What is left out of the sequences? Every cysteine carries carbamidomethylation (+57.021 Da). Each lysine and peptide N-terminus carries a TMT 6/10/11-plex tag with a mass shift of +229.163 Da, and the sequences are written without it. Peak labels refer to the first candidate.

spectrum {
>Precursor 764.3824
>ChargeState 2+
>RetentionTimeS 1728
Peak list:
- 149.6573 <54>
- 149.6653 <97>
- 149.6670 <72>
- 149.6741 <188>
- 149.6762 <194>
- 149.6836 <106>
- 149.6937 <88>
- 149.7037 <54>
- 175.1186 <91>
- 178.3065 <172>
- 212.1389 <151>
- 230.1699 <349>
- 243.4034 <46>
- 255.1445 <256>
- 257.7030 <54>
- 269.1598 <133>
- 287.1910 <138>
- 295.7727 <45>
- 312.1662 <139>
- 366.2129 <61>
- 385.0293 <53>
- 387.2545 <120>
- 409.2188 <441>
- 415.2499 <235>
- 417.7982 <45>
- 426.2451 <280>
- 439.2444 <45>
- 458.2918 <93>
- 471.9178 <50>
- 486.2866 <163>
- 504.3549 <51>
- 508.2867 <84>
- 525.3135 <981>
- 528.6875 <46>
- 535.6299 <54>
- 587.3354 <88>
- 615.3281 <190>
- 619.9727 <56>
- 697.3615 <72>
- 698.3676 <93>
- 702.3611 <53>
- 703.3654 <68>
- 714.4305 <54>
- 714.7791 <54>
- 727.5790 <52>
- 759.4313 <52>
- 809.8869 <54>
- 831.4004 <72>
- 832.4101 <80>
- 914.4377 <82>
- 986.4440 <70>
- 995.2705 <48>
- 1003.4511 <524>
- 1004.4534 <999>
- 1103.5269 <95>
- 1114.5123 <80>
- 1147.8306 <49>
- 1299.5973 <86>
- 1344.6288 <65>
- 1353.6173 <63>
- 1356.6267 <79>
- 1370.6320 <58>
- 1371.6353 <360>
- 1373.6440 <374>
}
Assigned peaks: y1 (175.1186); y4 (426.2451); y5 (525.3135); y7 (697.3615); b1 (287.1910); b2 (415.2499); b3 (486.2866); b4 (615.3281); b5 (702.3611); b6 (831.4004); b8 (1003.4511); y2-NH3 (255.1445); y3-NH3 (312.1662); y4-NH3 (409.2188); y5-NH3 (508.2867); a2 (387.2545); a3 (458.2918); a4 (587.3354); whole tag (230.1699)
Match: GQAESEGDVPGPR
Estimated probability: 99%
Molecular formula: C60[13C]4H103N18[15N]O24 | Error: -1.7 ppm | Matched intensity: 47% | Bond coverage: 9 of 12 | Taxon: Mus musculus | Neutral mass: 1526.750 Da | Stretches of unproven order: G7-D8, P10-P12

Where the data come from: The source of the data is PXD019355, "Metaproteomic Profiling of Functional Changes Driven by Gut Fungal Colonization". The biological source of the sample is Mus musculus. Conditions of this sample: material: jejunal tissue. Digestion protease: trypsin. Instrument and fragmentation method: Orbitrap Fusion Lumos, HCD.